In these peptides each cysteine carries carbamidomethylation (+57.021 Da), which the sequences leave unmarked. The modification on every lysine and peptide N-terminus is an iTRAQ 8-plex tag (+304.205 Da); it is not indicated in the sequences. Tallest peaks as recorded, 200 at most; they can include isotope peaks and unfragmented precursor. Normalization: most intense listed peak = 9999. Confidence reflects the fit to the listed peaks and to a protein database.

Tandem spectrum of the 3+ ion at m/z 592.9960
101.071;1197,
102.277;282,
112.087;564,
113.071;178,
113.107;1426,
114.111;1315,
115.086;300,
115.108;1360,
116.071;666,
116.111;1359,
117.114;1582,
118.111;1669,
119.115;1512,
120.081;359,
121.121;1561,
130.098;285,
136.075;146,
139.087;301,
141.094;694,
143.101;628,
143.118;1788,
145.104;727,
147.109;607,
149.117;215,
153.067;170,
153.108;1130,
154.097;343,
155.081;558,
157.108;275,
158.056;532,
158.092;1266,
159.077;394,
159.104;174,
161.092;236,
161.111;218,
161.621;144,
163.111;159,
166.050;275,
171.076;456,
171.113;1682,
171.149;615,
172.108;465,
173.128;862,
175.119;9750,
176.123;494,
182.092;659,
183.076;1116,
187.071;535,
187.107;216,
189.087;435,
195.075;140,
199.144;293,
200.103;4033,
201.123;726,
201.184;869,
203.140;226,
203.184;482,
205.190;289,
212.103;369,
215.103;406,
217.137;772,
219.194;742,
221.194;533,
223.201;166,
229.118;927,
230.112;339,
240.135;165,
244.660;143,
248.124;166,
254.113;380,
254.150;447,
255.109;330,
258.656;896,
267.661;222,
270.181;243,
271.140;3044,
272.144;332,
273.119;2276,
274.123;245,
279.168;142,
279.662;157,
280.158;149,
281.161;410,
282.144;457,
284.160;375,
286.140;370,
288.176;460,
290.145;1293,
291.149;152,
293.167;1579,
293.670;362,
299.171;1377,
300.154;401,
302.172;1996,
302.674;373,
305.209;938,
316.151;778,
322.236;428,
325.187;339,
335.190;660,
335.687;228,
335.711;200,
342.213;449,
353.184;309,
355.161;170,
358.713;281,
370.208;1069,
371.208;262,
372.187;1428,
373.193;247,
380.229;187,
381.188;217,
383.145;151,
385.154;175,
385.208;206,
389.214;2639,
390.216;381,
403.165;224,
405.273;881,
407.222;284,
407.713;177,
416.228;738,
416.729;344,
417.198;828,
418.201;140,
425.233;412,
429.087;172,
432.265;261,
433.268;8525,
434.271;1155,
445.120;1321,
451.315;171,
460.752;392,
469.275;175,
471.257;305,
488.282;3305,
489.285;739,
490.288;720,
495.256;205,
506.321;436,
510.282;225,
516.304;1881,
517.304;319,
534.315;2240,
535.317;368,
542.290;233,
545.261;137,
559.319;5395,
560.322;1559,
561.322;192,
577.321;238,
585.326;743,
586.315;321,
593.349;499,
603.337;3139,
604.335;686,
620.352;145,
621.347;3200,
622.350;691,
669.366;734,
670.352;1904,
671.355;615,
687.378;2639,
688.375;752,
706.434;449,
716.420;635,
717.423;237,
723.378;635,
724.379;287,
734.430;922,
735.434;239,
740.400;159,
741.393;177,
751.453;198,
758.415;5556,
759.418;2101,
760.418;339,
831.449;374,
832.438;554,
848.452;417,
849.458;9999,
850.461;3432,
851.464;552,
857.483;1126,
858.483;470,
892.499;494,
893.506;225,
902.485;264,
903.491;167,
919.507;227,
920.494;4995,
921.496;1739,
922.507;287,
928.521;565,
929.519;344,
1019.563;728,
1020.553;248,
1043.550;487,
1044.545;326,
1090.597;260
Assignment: QTSLDAVAQAVVDR
Estimated confidence: near certain
Mods: only the fixed ones
Bonds covered: 13 of 13
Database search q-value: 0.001
Observed mass: 1775.966 Da
Stretches of unproven order: none
Fragment matches: 849.458 b5 | 175.119 y1 | 433.268 b1 | 758.415 y7 | 559.319 y5 | 920.494 b6 | 200.103 int(AQ) | 850.461 b5 M+1 | 488.282 y4 | 621.347 b3 | 603.337 b3-H2O | 271.140 int(AQA) | 389.214 y3 | 687.378 y6 | 273.119 y2-NH3 | 534.315 b2 | 759.418 y7 M+1 | 302.172 int(TSL) | 670.352 y6-NH3 | 516.304 b2-H2O | 143.118 int(AV-CO) | 921.496 b6 M+1 | 171.113 int(AV) | 118.111 reporter ion | 117.114 reporter ion | 121.121 reporter ion | 560.322 y5 M+1 | 119.115 reporter ion | 372.187 y3-NH3 | 113.107 reporter ion | 299.171 int(VAQ) | 115.108 reporter ion | 116.111 reporter ion | 114.111 reporter ion | 290.145 y2 | 158.092 y1-NH3 | 101.071 immonium Q | 434.271 b1 M+1 | 857.483 y8 | 370.208 int(AVAQ) | 305.209 tag ion | 229.118 int(LD) | 734.430 b4 | 405.273 a1 | 173.128 int(SL-CO) | 417.198 int(TSLD) | 316.151 int(SLD) | 688.375 y6 M+1 | 489.285 y4 M+1 | 669.366 y6-H2O | 1019.563 b7 | 201.123 int(SL) | 622.350 b3 M+1 | 604.335 b3-H2O M+1 | 335.190 y6-H2O++ | 716.420 b4-H2O | 171.149 int(VV-CO) | 671.355 y6-NH3 M+1 | 928.521 y9 | 112.087 immonium R-NH3 | 832.438 b5-NH3 | 851.464 b5 M+2 | 187.071 int(DA) | 892.499 a6 | 176.123 y1 M+1 | 1043.550 y10 | 858.483 y8 M+1 | 172.108 int(AQ-CO) | 171.076 int(TS-H2O) | 706.434 a4 | 506.321 a2 | 189.087 int(TS) | 215.103 int(VD) | 300.154 int(LDA) | 159.077 int(DA-CO) | 390.216 y3 M+1 | 284.160 int(TSL-H2O) | 831.449 b5-H2O | 286.140 int(DAV) | 535.317 b2 M+1 | 929.519 y9 M+1 | 760.418 y7 M+2 | 272.144 int(AQA) M+1 | 1044.545 y10 M+1 | 517.304 b2-H2O M+1 | 471.257 y4-NH3 | 199.144 int(VV) | 922.507 b6 M+2 | 157.108 y1-H2O | 902.485 b6-H2O | 371.208 y3-H2O | 1090.597 b8 | 1020.553 b7 M+1 | 373.193 y3-NH3 M+1 | 274.123 y2-NH3 M+1 | 270.181 int(AVV) | 735.434 b4 M+1 | 717.423 b4-H2O M+1 | 161.092 int(TS-CO) | 542.290 y5-NH3 | 335.687 y6-H2O++ M+1 | 893.506 a6 M+1 | 187.107 int(VD-CO) | 385.208 int(AVVD) | 561.322 y5 M+2 | 741.393 y7-NH3 | 903.491 b6-H2O M+1 | 740.400 y7-H2O | 291.149 y2 M+1 | 418.201 int(TSLD) M+1

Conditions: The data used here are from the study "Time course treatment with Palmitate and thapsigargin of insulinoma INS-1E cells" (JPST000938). In terms of species, the sample is from Rattus rattus. Experimental condition: material: INS-1E insulinoma cells; strain: INS-1E. Protease for the digest: trypsin. Fragmentation was carried out by HCD, with LTQ Orbitrap Velos as the instrument.